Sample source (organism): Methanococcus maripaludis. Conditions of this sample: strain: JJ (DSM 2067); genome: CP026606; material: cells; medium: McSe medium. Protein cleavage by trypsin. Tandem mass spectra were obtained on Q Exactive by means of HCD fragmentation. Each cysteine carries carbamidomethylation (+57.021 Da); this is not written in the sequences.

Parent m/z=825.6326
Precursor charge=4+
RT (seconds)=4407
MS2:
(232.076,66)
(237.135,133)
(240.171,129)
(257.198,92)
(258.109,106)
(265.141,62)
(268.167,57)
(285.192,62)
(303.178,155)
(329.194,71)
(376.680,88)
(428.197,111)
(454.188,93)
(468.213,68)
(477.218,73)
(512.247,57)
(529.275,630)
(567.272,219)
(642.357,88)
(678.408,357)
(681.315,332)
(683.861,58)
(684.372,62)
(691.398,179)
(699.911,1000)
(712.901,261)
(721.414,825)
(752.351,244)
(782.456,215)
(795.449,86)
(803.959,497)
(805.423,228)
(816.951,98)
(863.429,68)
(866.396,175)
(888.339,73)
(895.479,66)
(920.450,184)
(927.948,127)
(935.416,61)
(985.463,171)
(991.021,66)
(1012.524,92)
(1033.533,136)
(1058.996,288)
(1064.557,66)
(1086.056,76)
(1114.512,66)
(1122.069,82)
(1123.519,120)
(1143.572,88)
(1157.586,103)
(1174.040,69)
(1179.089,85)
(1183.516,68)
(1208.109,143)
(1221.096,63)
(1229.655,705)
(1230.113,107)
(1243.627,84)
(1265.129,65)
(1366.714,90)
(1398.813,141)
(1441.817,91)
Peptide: HVCGLNANSTEFDEETEHPVIDYIPEQR, very high, 99%
Chemical formula: C141H211N39O51S; Calculated monoisotopic mass: 3298.4837 Da; Share of listed intensity explained: 47%; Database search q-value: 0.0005; Source protein: CTP synthase (pyrG, Q6LYU4); Position in protein: 397-424; Taxon: Methanococcus maripaludis; Measured neutral mass: 3298.501 Da; Order not shown by the fragments: H1-V2, C3-G4, E15-E17, P19-V20, P25-E26, Q27-R28
Explained peaks: {"b2": 237.135, "internal EQ": 258.109, "y4^2": 265.141, "y2": 303.178, "b7^2": 376.680, "b4": 454.188, "b9-H2O^2": 468.213, "b9^2": 477.218, "y4-NH3": 512.247, "y4": 529.275, "b5": 567.272, "y5": 642.357, "b6": 681.315, "y11^2": 683.861, "b7": 752.351, "y6": 805.423, "y14^2": 863.429, "b8": 866.396, "y7": 920.450, "y15^2": 927.948, "b9-H2O": 935.416, "y16^2": 985.463, "y8": 1033.533, "y17^2": 1058.996, "y18-H2O^2": 1114.512, "y18^2": 1123.519, "y19^2": 1174.040, "b11": 1183.516, "y10": 1229.655, "y11": 1366.714}